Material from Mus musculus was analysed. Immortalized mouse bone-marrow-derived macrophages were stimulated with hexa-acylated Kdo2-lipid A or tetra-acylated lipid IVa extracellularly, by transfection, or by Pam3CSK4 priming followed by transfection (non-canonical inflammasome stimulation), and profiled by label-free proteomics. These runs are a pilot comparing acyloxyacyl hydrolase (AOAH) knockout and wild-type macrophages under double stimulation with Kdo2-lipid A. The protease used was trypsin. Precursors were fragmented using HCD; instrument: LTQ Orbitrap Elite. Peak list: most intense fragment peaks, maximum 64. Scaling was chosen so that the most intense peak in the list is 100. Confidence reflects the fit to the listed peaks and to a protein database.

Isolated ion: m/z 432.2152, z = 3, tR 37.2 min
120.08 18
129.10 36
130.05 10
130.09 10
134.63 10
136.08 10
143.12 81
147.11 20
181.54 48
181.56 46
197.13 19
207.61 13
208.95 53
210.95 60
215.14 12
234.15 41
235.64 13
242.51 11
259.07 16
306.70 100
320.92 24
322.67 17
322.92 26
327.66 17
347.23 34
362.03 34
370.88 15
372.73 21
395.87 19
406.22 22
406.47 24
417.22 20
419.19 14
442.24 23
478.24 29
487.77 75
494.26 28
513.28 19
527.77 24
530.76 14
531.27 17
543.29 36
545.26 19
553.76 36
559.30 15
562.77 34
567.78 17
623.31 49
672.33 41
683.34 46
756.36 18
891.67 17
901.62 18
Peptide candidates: {"[Carbamidomethyl]-LRDTEEM[Oxidation]LSK": "80%", "none of these": "20%"}
Peaks accounted for: 129.10 [y(1)-H2O]; 130.09 [y(1)-NH3]; 143.12 [a(1)]; 147.11 [y(1)]; 234.15 [y(2)]; 327.66 [b(5)-H2O^2]; 347.23 [y(3)]; 442.24 [b(3)]; 494.26 [y(4)]; 543.29 [b(4)]; 553.76 [y(9)-H2O^2]; 562.77 [y(9)^2]; 623.31 [y(5)]; 672.33 [b(5)]